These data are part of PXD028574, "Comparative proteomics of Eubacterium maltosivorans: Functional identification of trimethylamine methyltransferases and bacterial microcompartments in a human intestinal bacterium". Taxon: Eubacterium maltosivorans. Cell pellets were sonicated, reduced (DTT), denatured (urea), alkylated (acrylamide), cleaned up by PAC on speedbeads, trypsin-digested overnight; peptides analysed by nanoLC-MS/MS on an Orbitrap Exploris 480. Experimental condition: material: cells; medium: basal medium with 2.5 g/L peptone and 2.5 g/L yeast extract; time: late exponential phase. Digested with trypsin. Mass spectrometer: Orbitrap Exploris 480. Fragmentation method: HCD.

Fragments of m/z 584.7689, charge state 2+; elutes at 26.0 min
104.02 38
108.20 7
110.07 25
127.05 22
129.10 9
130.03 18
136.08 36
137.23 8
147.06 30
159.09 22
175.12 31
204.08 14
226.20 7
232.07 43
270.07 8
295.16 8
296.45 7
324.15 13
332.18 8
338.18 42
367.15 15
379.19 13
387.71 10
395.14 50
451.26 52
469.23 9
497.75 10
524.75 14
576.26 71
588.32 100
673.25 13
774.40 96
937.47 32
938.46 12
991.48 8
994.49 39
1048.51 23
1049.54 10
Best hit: ACGYWHLYR (secure)
Modified residues: none
Elemental formula: C55H73N15O12S
Theoretical neutral mass: 1167.5284 Da
Share of listed intensity explained: 76%
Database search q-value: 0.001
Specificity: one end was not made by the enzyme
Stretches of unproven order: A1-C2
Ions assigned: 175.12: y1 +R; 338.18: y2 +Y; 451.26: y3 +L; 588.32: y4 +H; 774.40: y5 +W; 387.71: y5^2; 937.47: y6 +Y; 469.23: y6^2; 994.49: y7 +G; 497.75: y7^2; 232.07: b3 +ACG; 395.14: b4 +Y; 379.19: y5-NH3^2; 147.06: a2; 204.08: a3; 576.26: precursor-NH3^2; 324.15: int WH; 110.07: H immonium; 136.08: Y immonium; 159.09: W immonium